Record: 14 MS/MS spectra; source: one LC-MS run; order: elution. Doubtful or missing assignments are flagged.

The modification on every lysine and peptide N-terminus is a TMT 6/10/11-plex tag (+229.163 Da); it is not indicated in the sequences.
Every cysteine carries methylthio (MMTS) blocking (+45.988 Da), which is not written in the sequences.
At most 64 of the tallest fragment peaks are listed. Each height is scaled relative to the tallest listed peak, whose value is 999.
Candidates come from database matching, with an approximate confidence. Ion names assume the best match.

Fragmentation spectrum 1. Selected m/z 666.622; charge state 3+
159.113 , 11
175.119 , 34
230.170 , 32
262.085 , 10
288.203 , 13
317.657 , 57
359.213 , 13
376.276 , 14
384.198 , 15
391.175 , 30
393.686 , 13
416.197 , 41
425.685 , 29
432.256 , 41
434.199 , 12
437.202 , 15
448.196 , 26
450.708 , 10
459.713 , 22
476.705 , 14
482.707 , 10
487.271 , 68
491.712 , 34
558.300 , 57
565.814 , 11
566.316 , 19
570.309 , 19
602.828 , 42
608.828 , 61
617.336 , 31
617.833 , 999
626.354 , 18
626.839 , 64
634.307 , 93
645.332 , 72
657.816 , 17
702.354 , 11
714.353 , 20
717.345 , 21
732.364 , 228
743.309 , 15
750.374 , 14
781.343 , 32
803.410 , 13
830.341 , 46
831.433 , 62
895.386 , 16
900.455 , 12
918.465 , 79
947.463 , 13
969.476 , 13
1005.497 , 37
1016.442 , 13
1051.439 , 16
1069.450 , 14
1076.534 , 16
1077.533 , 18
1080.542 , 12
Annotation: 175.119: y1, 230.170: intact tag, 288.203: y2, 359.213: b1, 432.256: y4, 487.271: b2, 558.300: y6-H3PO4, 570.309: b3-CH4SO, 634.307: b3, 645.332: y7-H3PO4, 717.345: b4-CH4SO, 732.364: y8-H3PO4, 743.309: y7, 781.343: b4, 830.341: y8, 831.433: y9-H3PO4, 895.386: b5, 918.465: y10-H3PO4, 1005.497: y11-H3PO4, 1016.442: y10, 1051.439: b7-H2O, 1069.450: b7
Best candidate: EQM[+15.9949]M[+15.9949]NSSVSSGS[+79.9663]GSLR
Reliability: fairly high, 90%
Competing matches: EQM[+15.9949]M[+15.9949]NSSVSS[+79.9663]GSGSLR - very low, 10%
PTMs: oxidation on M3, oxidation on M4 and phosphorylation on S12 | Cleavages seen: 12 of 15 | Species: Mus musculus

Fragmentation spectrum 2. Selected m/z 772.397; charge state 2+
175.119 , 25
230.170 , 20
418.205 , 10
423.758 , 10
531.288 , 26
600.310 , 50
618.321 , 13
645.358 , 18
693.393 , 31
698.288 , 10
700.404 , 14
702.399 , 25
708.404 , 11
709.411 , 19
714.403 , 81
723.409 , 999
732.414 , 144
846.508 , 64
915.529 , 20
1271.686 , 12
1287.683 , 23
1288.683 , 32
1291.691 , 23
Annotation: 175.119: y1, 230.170: intact tag, 418.205: y4, 531.288: y5, 600.310: y6-H3PO4, 698.288: y6, 723.409: precursor-H3PO4^2, 846.508: b4, 915.529: b5-H3PO4
Best candidate: GSKDS[+79.9663]LGGER
Reliability: fairly high, 90%
PTMs: phosphorylation on S5 | Cleavages seen: 4 of 9 | Species: Mus musculus

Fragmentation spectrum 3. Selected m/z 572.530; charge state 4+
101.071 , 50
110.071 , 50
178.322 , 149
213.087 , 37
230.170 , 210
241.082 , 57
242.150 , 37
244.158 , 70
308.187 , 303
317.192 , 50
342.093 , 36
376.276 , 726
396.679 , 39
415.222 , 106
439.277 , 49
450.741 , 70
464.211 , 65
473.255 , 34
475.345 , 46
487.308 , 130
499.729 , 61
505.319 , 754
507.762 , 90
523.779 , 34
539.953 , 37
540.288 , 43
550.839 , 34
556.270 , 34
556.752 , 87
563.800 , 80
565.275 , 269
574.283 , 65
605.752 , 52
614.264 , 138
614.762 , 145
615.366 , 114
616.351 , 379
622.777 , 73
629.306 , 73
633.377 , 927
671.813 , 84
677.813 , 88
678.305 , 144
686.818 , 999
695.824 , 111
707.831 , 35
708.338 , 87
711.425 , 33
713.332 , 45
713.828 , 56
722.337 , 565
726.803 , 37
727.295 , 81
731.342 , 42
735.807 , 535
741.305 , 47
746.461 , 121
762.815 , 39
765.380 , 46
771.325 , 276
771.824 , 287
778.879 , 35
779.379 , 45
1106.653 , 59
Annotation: 101.071: Imm-Q, 230.170: intact tag, 242.150: int. IQ, 244.158: y2-H2O^2, 308.187: y3-H2O^2, 317.192: y3^2, 376.276: y1, 415.222: b6-H3PO4^2, 450.741: b7-H3PO4^2, 464.211: b6^2, 473.255: b3-H3PO4, 487.308: y2-H2O, 499.729: b7^2, 505.319: y2, 507.762: b8-H3PO4^2, 556.752: b8^2, 565.275: b9-H3PO4^2, 605.752: b9-NH3^2, 614.264: b9^2, 614.762: b9^2 13C, 615.366: y3-H2O, 616.351: y3-NH3, 629.306: b10-H3PO4^2, 633.377: y3, 686.818: b11-H3PO4^2, 722.337: b12-H3PO4^2, 726.803: b11-H2O^2, 727.295: b11-NH3^2, 735.807: b11^2, 746.461: y4, 762.815: b12-NH3^2, 771.325: b12^2, 771.824: b12^2 13C, 778.879: b13-H3PO4^2, 779.379: b13-H3PO4^2 13C
Best candidate: S[+79.9663]SSRAEANDQDAIQEK
Reliability: low, 60%
Competing matches: SS[+79.9663]SRAEANDQDAIQEK - very low, 20%; SSS[+79.9663]RAEANDQDAIQEK - very low, 15%
Species: Mus musculus

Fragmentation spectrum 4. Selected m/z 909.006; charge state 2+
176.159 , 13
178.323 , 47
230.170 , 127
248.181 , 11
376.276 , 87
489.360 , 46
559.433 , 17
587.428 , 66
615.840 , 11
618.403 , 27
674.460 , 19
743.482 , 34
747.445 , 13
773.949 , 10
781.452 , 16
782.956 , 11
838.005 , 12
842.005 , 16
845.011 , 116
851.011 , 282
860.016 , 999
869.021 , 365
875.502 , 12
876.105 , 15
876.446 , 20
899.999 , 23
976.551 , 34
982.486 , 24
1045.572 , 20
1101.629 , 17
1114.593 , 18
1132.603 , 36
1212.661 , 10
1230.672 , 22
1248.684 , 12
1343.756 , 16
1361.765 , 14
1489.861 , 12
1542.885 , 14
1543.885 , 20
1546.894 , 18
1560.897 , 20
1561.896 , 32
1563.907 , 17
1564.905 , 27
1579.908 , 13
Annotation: 230.170: intact tag, 376.276: y1, 489.360: y2, 559.433: a1, 587.428: b1, 615.840: b7-H3PO4^2, 618.403: y3, 674.460: b2, 743.482: b3-H3PO4, 747.445: y4, 860.016: precursor-H3PO4^2, 875.502: y5, 899.999: precursor-H2O^2, 976.551: y6, 1045.572: y7-H3PO4, 1101.629: b6-H3PO4, 1132.603: y8-H3PO4, 1230.672: b7-H3PO4, 1343.756: b8-H3PO4
Best candidate: KSS[+79.9663]TQEEIK
Reliability: high, 98%
PTMs: phosphorylation on S3 | Cleavages seen: 8 of 8 | Species: Mus musculus

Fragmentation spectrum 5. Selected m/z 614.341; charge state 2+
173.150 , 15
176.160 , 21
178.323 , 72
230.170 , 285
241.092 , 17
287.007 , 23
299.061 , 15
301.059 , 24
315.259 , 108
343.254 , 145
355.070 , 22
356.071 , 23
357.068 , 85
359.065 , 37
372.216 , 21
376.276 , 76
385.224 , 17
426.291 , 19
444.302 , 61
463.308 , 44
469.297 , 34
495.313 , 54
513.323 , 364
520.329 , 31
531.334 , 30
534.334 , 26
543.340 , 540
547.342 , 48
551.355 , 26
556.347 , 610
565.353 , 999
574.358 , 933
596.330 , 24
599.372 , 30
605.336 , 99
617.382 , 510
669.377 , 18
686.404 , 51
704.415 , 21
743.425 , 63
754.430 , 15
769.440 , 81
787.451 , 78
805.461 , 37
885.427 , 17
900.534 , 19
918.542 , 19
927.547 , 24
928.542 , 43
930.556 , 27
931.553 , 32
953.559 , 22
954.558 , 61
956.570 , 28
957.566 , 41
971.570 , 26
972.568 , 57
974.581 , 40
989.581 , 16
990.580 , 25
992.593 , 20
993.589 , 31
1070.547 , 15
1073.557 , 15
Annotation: 230.170: intact tag, 315.259: a1, 343.254: b1, 376.276: y1, 426.291: b2-H2O, 444.302: b2, 463.308: y2, 513.323: b3-H3PO4, 520.329: y3, 565.353: precursor-H3PO4^2, 599.372: y4-H2O, 605.336: precursor-H2O^2, 617.382: y4, 686.404: y5-H3PO4, 754.430: b6-H3PO4, 787.451: y6-H3PO4, 885.427: y6
Best candidate: ITS[+79.9663]PGSK
Reliability: high, 98%
PTMs: phosphorylation on S3 | Cleavages seen: 6 of 6 | Species: Mus musculus

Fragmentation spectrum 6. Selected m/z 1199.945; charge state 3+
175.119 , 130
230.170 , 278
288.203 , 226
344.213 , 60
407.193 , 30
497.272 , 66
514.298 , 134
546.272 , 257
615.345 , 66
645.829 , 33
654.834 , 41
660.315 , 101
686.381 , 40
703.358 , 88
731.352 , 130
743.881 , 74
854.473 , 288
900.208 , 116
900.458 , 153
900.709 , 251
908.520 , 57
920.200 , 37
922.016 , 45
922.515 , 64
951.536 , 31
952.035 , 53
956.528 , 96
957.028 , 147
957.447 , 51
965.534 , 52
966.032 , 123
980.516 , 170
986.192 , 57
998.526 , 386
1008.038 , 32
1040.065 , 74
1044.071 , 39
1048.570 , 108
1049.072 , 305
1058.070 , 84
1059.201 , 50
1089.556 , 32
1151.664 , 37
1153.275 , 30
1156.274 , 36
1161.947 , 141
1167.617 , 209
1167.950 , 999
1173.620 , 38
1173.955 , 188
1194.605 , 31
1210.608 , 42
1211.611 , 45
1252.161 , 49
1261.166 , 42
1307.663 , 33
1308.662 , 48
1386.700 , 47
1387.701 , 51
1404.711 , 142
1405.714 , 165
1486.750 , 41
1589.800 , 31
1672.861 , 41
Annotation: 175.119: y1, 230.170: intact tag, 288.203: y2, 344.213: b1, 407.193: int. PPPD, 497.272: y4-NH3, 514.298: y4, 546.272: b3, 615.345: y5, 660.315: b4, 686.381: y6, 703.358: a5, 731.352: b5, 854.473: y8, 922.016: b11^2, 922.515: b11^2 13C, 956.528: b12-H2O^2, 957.028: b12-NH3^2, 957.447: b7, 965.534: b12^2, 980.516: y10-H2O, 998.526: y10, 1008.038: y18-H3PO4^2, 1048.570: b14-H3PO4^2, 1194.605: b16^2, 1210.608: y12, 1211.611: y12 13C, 1307.663: y13, 1308.662: y13 13C, 1386.700: y14-H2O, 1387.701: y14-H2O 13C, 1404.711: y14, 1405.714: y14 13C
Best candidate: NSDNAPEKGNKSPS[+79.9663]PPPDGSPAATPEIR
Reliability: fairly high, 85%
Competing matches: NSDNAPEKGNKS[+79.9663]PSPPPDGSPAATPEIR - very low, 10%
PTMs: phosphorylation on S14 | Cleavages seen: 17 of 27 | Species: Mus musculus

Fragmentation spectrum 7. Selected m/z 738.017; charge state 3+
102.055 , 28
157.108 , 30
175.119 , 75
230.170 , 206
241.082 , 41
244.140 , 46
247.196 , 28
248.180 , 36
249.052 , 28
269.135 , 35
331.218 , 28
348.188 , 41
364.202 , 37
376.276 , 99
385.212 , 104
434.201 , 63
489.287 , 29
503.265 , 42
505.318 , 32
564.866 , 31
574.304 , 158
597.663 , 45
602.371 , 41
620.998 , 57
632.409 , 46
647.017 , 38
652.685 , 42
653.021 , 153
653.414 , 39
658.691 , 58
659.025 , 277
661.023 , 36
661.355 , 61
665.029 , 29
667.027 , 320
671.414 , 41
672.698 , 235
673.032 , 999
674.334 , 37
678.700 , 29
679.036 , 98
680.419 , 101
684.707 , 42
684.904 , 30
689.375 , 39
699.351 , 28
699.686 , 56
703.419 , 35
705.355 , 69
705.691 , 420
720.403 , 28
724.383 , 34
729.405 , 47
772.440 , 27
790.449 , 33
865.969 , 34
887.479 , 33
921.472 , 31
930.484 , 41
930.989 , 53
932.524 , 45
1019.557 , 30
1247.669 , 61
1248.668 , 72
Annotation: 157.108: y1-H2O, 175.119: y1, 230.170: intact tag, 244.140: y2-H3PO4, 331.218: b1, 434.201: y7-H3PO4^2, 489.287: b3, 602.371: b4, 703.419: b5, 705.355: precursor-H3PO4^3, 772.440: b6-H2O, 790.449: b6, 932.524: b8, 1019.557: b9, 1247.669: b11, 1248.668: b11 13C
Best candidate: TASLTSAASIDGS[+79.9663]RSRS[+79.9663]R
Reliability: low, 45%
Competing matches: TASLTSAASIDGSRS[+79.9663]RS[+79.9663]R - low, 40%; TASLTSAASIDGS[+79.9663]RS[+79.9663]RSR - very low, 5%
Species: Mus musculus

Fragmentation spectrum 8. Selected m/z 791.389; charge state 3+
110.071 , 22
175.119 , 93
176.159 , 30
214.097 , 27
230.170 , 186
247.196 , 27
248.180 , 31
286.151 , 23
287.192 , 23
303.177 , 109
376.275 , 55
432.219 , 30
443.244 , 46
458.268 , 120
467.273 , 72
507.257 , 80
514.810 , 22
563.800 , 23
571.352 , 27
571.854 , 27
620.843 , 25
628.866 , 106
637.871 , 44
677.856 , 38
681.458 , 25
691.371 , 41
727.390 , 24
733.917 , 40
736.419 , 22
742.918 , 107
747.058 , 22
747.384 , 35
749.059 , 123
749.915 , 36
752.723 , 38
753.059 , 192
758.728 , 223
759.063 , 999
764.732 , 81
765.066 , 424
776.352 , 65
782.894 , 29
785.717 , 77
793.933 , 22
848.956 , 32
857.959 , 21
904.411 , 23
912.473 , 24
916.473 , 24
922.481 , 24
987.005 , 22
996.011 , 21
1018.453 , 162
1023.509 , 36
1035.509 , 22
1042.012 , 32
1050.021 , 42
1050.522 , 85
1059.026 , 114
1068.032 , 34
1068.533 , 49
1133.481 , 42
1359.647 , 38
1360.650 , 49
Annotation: 175.119: y1, 230.170: intact tag, 286.151: y2-NH3, 287.192: b1, 303.177: y2, 432.219: y3, 443.244: b3-H3PO4, 458.268: b5-H3PO4^2, 507.257: b5^2, 514.810: b6-H3PO4^2, 563.800: b6^2, 571.352: b7-H3PO4^2, 571.854: b7-H3PO4^2 13C, 628.866: b8-H3PO4^2, 677.856: b8^2, 749.915: b10-H3PO4^2, 758.728: precursor-H3PO4^3, 776.352: y6, 785.717: precursor-NH3^3, 904.411: y7, 916.473: y13^2, 1018.453: y8, 1133.481: y9, 1359.647: y11, 1360.650: y11 13C
Best candidate: GSS[+79.9663]KDLLDNQSQEEQR
Reliability: medium, 65%
Competing matches: GS[+79.9663]SKDLLDNQSQEEQR - very low, 35%
Species: Mus musculus

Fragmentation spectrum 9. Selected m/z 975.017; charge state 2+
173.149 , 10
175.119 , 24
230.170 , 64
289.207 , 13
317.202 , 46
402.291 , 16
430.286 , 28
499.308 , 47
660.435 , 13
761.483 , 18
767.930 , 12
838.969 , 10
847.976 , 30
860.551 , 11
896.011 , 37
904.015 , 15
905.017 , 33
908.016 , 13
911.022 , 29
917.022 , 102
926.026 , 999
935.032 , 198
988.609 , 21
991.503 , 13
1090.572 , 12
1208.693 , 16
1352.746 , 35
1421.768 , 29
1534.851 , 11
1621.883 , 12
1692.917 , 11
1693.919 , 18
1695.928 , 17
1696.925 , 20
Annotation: 175.119: y1, 230.170: intact tag, 289.207: a1, 317.202: b1, 402.291: a2, 430.286: b2, 499.308: b3-H3PO4, 660.435: y4, 761.483: y5, 767.930: y14-H3PO4^2, 838.969: b14-H3PO4^2, 860.551: y6, 926.026: precursor-H3PO4^2, 988.609: y8, 991.503: b9-H3PO4, 1090.572: b10-H3PO4, 1208.693: y10, 1352.746: y12, 1421.768: y13-H3PO4, 1534.851: y14-H3PO4
Best candidate: SLS[+79.9663]GSGYGAVTAGKR
Reliability: high, 98%
PTMs: phosphorylation on S3 | Cleavages seen: 9 of 14 | Species: Mus musculus

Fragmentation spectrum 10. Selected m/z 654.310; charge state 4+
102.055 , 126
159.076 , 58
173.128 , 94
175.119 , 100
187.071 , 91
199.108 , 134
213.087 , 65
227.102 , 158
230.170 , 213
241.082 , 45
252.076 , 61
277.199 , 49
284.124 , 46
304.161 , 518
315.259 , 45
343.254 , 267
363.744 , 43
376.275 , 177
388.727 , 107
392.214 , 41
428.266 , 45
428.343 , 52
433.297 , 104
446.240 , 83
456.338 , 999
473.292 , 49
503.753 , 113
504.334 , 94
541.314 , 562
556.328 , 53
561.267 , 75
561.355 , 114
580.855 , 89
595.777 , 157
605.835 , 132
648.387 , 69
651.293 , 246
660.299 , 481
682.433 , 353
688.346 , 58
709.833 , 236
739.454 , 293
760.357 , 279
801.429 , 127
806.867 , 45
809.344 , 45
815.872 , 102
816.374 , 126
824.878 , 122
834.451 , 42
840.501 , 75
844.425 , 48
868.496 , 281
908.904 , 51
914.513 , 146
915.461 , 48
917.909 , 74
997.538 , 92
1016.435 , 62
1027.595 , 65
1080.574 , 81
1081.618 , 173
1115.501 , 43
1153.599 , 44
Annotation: 102.055: Imm-E, 159.076: int. EG-CO, 175.119: y1, 187.071: int. EG, 199.108: int. PE-CO, 227.102: int. PE, 230.170: intact tag, 284.124: int. PEG, 304.161: y2, 315.259: a1, 343.254: b1, 388.727: y4^2, 428.343: a2, 446.240: y5^2, 456.338: b2, 473.292: int. DK, 503.753: y6^2, 561.267: y7^2, 595.777: y8-H3PO4^2, 660.299: y9-H3PO4^2, 682.433: b4, 709.833: y10-H3PO4^2, 739.454: b5, 760.357: y11-H3PO4^2, 809.344: y11^2, 824.878: y12-H3PO4^2, 840.501: a6, 868.496: b6, 917.909: y14-H3PO4^2, 997.538: b7, 1080.574: b8-H2O
Best candidate: LLPEGEETVES[+79.9663]DDDKDER
Reliability: high, 99%
PTMs: phosphorylation on S11 | Cleavages seen: 12 of 17 | Species: Mus musculus

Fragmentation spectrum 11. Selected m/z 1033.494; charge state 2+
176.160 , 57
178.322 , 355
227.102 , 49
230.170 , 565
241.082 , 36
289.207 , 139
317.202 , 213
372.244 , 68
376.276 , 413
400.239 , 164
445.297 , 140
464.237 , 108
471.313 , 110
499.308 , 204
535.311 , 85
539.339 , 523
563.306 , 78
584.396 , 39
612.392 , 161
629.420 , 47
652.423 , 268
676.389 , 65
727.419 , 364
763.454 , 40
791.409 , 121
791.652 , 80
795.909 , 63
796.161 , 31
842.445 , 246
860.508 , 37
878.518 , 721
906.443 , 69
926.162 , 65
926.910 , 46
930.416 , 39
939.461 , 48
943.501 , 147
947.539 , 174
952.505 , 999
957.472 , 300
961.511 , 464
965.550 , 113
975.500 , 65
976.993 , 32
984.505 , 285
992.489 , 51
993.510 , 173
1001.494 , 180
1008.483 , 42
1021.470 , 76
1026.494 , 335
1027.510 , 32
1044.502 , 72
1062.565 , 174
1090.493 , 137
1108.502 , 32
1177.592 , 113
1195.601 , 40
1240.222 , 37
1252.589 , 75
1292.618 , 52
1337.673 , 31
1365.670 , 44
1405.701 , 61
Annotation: 230.170: intact tag, 289.207: a1, 317.202: b1, 376.276: y1, 400.239: b2-CH4SO, 464.237: b2, 499.308: b3-CH4SO, 535.311: a3, 539.339: y2, 563.306: b3, 612.392: b4-CH4SO, 652.423: y3, 676.389: b4, 727.419: b5-CH4SO, 763.454: y4-H2O, 791.409: b5, 842.445: b6-CH4SO, 860.508: y5-H2O, 878.518: y5, 906.443: b6, 947.539: y6-H3PO4, 957.472: b7-CH4SO, 984.505: precursor-H3PO4^2, 1001.494: precursor-CH4SO^2, 1021.470: b7, 1027.510: y6-H2O, 1062.565: y7-H3PO4, 1090.493: b8-H3PO4, 1177.592: y8-H3PO4, 1292.618: y9-H3PO4, 1405.701: y10-H3PO4
Best candidate: SM[+15.9949]VLDDDS[+79.9663]PEIYK
Reliability: high, 99%
PTMs: oxidation on M2 and phosphorylation on S8 | Cleavages seen: 11 of 12 | Species: Mus musculus

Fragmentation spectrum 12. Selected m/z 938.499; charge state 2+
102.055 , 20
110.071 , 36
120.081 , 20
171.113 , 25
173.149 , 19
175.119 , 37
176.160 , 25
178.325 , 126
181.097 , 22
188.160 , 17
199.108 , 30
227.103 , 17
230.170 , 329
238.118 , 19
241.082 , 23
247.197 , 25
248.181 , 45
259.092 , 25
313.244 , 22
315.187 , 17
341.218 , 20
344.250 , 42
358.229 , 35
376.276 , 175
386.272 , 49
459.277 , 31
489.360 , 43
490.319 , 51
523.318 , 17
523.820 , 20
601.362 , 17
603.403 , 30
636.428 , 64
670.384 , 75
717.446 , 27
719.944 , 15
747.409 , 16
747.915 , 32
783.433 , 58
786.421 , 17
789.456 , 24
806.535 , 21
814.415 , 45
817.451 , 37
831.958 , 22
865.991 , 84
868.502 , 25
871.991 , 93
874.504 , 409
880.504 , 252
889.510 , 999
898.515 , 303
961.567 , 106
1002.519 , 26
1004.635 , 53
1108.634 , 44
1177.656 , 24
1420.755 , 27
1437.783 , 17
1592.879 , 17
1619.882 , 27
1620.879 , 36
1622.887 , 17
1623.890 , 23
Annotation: 120.081: Imm-F, 230.170: intact tag, 376.276: y1, 386.272: b1, 490.319: y2, 601.362: b3, 603.403: y3, 670.384: b4-H3PO4, 717.446: y4, 817.451: b5-H3PO4, 889.510: precursor-H3PO4^2, 961.567: y6, 1108.634: y7, 1177.656: y8-H3PO4
Best candidate: RQSS[+79.9663]FPFNLNK
Reliability: high, 99%
PTMs: phosphorylation on S4 | Cleavages seen: 8 of 10 | Species: Mus musculus

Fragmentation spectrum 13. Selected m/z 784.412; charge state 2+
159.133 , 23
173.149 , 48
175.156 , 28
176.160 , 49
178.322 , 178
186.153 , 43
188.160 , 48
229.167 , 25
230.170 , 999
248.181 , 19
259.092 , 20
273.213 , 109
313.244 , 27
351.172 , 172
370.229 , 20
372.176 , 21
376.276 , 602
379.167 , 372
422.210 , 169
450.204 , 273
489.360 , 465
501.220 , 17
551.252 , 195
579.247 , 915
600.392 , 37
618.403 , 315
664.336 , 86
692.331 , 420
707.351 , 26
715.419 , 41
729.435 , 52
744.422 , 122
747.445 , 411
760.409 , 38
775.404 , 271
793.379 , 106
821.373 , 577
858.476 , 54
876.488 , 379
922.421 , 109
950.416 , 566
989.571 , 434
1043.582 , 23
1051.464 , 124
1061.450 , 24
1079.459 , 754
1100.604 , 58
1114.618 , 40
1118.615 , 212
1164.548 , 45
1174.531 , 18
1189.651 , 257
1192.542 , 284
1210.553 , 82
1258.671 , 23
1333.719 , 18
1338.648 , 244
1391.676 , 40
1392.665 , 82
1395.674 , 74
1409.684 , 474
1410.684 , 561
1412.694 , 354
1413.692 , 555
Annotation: 230.170: intact tag, 259.092: int. EE, 351.172: a1, 372.176: int. ELE, 376.276: y1, 379.167: b1, 422.210: a2, 450.204: b2, 489.360: y2, 501.220: int. ELEE, 551.252: a3, 579.247: b3, 600.392: y3-H2O, 618.403: y3, 664.336: a4, 692.331: b4, 729.435: y4-H2O, 747.445: y4, 775.404: precursor-H2O^2, 793.379: a5, 821.373: b5, 858.476: y5-H2O, 876.488: y5, 922.421: a6, 950.416: b6, 989.571: y6, 1051.464: a7, 1061.450: b7-H2O, 1079.459: b7, 1100.604: y7-H2O, 1118.615: y7, 1164.548: a8, 1174.531: b8-H2O, 1189.651: y8, 1192.542: b8
Best candidate: CAELEEELK
Reliability: high, 99%
PTMs: only the fixed ones | Cleavages seen: 8 of 8 | Species: Mus musculus

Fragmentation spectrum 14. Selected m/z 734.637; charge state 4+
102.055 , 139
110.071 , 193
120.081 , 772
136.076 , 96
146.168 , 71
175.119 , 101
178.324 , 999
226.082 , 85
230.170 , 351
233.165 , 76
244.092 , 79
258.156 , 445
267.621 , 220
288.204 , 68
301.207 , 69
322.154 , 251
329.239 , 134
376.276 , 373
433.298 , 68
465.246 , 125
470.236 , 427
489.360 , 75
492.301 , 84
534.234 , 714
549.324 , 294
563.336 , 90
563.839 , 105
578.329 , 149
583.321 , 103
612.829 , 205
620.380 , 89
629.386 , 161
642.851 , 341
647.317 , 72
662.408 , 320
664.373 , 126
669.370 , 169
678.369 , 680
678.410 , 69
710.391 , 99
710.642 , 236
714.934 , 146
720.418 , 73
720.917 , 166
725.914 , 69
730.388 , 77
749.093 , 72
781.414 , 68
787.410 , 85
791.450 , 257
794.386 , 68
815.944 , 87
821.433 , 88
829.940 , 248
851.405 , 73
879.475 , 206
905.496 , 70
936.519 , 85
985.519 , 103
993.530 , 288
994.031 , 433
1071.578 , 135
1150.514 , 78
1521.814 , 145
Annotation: 102.055: Imm-E, 110.071: Imm-H, 120.081: Imm-F, 136.076: Imm-Y, 175.119: y1, 230.170: intact tag, 258.156: y2-CH4SO, 267.621: y4^2, 322.154: y2, 329.239: b1, 465.246: int. HVLD, 470.236: y4-CH4SO, 492.301: b2, 534.234: y4, 549.324: b3, 583.321: y5-CH4SO, 647.317: y5, 662.408: b4, 730.388: y6-CH4SO, 787.410: y7-CH4SO, 791.450: b5, 794.386: y6, 821.433: b12-NH3^2, 829.940: b12^2, 851.405: y7, 879.475: b13^2, 905.496: b6, 993.530: b15^2, 994.031: b15^2 13C, 1071.578: b17^2, 1521.814: b11
Best candidate: VYGIENQDFLLHVLDVGFLPDM[+15.9949]R
Reliability: high, 99%
PTMs: oxidation on M22 | Cleavages seen: 16 of 22 | Species: Mus musculus

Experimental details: The sample analysed here came from Mus musculus. Recorded for this sample: strain: C57BL/6J; material: quadriceps muscle; extract: TiO2 phosphopeptide enrichment (acetyl-lysine flow-through); sex: male; mixed groups: young, aged, aged + Corylin, pooled reference. The protease used was trypsin. Instrument | Orbitrap Fusion Lumos.